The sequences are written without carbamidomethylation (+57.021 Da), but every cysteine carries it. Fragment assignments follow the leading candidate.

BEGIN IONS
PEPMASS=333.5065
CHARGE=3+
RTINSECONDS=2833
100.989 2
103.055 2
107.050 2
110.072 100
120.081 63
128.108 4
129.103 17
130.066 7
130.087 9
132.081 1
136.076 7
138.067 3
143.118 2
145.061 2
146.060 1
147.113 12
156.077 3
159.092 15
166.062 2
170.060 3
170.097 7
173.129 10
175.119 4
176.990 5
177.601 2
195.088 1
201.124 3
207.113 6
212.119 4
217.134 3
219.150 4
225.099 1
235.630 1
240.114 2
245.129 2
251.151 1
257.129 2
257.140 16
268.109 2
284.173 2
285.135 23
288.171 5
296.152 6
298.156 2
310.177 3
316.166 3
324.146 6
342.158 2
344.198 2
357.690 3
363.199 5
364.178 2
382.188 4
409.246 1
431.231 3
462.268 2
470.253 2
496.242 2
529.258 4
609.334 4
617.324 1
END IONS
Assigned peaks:
- imm(H), 110.072
- imm(F), 120.081
- y1-18, 129.103
- y1-17, 130.087
- y1, 147.113
- imm(W), 159.092
- FP-28 internal, 217.134
- y3^2, 235.630
- FP internal, 245.129
- a2, 257.140
- b2, 285.135
- HW-28 internal, 296.152
- y2-17, 316.166
- HW internal, 324.146
- y5^2, 357.690
- b3-18, 364.178
- b3, 382.188
- y6^2, 431.231
- y3, 470.253
- b4, 529.258
- y4, 617.324
Proposed peptides:
* HFPFHWK: secure
Elemental formula: C52H63N13O8
Calculated monoisotopic mass: 997.4923 Da
Mass error: +5.4 ppm
Matched intensity: 70%
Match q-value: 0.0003
Source protein: Histidine-rich glycoprotein (hrg, A0A915VF08)
Residues: 431-437
Precursor neutral mass: 997.498 Da
Stretches of unproven order: H5-W6

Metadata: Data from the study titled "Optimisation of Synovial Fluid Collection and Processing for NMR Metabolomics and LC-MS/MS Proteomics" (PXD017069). The origin of the sample is Equus caballus. Experimental condition: material: synovial fluid; digestion: Lys-C then trypsin. Cleaved with trypsin. Run on Q Exactive.